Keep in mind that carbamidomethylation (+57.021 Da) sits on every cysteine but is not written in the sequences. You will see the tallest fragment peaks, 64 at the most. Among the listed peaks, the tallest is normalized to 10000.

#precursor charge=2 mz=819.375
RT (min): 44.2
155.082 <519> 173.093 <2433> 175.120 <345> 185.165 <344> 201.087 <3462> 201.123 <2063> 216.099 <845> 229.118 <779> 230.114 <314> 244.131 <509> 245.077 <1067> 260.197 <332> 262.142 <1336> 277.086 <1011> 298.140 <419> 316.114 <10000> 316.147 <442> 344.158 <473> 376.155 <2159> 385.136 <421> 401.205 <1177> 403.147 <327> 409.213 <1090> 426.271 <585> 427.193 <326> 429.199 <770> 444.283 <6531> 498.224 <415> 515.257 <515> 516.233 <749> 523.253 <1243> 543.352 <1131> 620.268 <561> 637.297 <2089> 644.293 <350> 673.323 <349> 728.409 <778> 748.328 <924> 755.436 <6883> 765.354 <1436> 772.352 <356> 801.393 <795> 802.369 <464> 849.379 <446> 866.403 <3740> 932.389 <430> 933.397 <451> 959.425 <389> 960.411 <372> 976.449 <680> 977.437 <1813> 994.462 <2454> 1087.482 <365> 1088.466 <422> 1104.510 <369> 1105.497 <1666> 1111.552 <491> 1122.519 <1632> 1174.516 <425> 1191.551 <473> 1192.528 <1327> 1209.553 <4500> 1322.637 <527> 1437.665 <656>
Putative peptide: AEDLSQQTQNNFDK
ID confidence: secure
Elemental formula: C67H104N20O28; Calculated mass: 1636.7329 Da; Cleavages seen: 11 of 13
Peak labels:
155.082 <519>(?) 173.093 <2433>(a2) 175.120 <345>(?) 185.165 <344>(?) 201.087 <3462>(b2) 201.123 <2063>(internal-LS) 216.099 <845>(internal-SQ) 229.118 <779>(internal-DL) 230.114 <314>(internal-QT) 244.131 <509>(y2-18) 245.077 <1067>(internal-ED) 260.197 <332>(?) 262.142 <1336>(y2) 277.086 <1011>(?) 298.140 <419>(?) 316.114 <10000>(b3) 316.147 <442>(?) 344.158 <473>(internal-SQQ) 376.155 <2159>(?) 385.136 <421>(?) 401.205 <1177>(a4) 403.147 <327>(?) 409.213 <1090>(y3) 426.271 <585>(?) 427.193 <326>(?) 429.199 <770>(b4) 444.283 <6531>(?) 498.224 <415>(b5-18) 515.257 <515>(?) 516.233 <749>(b5) 523.253 <1243>(y4) 543.352 <1131>(?) 620.268 <561>(y5-17) 637.297 <2089>(y5) 644.293 <350>(b6) 673.323 <349>(?) 728.409 <778>(?) 748.328 <924>(y6-17) 755.436 <6883>(?) 765.354 <1436>(y6) 772.352 <356>(b7) 801.393 <795>(?) 802.369 <464>(?) 849.379 <446>(y7-17) 866.403 <3740>(y7) 932.389 <430>(?) 933.397 <451>(?) 959.425 <389>(?) 960.411 <372>(?) 976.449 <680>(y8-18) 977.437 <1813>(y8-17) 994.462 <2454>(y8) 1087.482 <365>(?) 1088.466 <422>(?) 1104.510 <369>(y9-18) 1105.497 <1666>(y9-17) 1111.552 <491>(?) 1122.519 <1632>(y9) 1174.516 <425>(?) 1191.551 <473>(y10-18) 1192.528 <1327>(y10-17) 1209.553 <4500>(y10) 1322.637 <527>(y11) 1437.665 <656>(y12)

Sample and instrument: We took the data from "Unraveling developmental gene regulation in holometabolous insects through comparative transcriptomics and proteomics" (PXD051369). The sample is from Bombyx mori. Experimental condition: material: whole animal; time: pupa, day 3 post-pupation; stage: pupa. Protein digestion was performed with trypsin. Spectra were recorded on Orbitrap Exploris 480 using HCD fragmentation.